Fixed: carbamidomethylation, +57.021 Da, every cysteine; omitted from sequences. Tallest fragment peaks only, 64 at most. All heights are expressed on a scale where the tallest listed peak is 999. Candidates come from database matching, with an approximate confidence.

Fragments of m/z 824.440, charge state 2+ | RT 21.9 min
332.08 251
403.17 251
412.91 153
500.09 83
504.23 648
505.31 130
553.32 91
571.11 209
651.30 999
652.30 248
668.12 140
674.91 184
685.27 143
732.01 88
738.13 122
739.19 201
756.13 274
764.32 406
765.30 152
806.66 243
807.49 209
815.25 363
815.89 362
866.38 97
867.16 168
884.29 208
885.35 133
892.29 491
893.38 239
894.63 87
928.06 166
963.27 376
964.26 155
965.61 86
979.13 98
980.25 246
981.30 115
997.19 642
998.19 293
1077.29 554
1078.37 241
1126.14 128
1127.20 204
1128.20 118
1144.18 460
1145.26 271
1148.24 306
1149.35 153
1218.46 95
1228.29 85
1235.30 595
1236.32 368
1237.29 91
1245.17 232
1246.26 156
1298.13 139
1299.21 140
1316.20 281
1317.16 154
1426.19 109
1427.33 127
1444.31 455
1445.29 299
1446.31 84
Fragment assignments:
y3 +QGK: 332.08
y4 +A: 403.17
y5 +T: 504.23
y6 +F: 651.30
y7 +I: 764.32
y8 +Q: 892.29
y9 +A: 963.27
y10 +N: 1077.29
y11 +A: 1148.24
y12 +S: 1235.30
y13 2+ +L: 674.91
b4: 412.91
b5 +S: 500.09
b6 +A: 571.11
b7 +N: 685.27
b8 +A: 756.13
b9 +Q: 884.29
b10 +I: 997.19
b11 +F: 1144.18
b14 +TAQ: 1444.31
y12-NH3: 1218.46
b7-NH3: 668.12
b8-H2O: 738.13
b8-NH3: 739.19
b9-NH3: 867.16
b10-H2O: 979.13
b10-NH3: 980.25
b12-NH3: 1228.29
p-H2O 2+: 815.25
y5 isotope: 505.31
y6 isotope: 652.30
y7 isotope: 765.30
b9 isotope: 885.35
y8 isotope: 893.38
y9 isotope: 964.26
b10-NH3 isotope: 981.30
b10 isotope: 998.19
y10 isotope: 1078.37
b11 isotope: 1145.26
y11 isotope: 1149.35
y12 isotope: 1236.32
b14 isotope: 1445.29
Peptide candidates:
1. ADLLSANAQIFTAQGK 0.99
Elemental formula: C72H118N20O24 | Calculated monoisotopic mass: 1646.8628 Da | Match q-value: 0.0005 | Protein: Malate dehydrogenase (mdh, A0A2N4TMT4) | Residues: 102-117

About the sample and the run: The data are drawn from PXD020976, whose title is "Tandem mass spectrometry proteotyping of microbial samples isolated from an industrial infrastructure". Cell pellets lysed in LDS buffer with bead-beating, short SDS-PAGE migration, in-gel trypsin digestion, nanoLC C18 gradient, LTQ-Orbitrap XL MS/MS. Enzyme: trypsin. The fragment scans are low resolution (about ±0.5 m/z).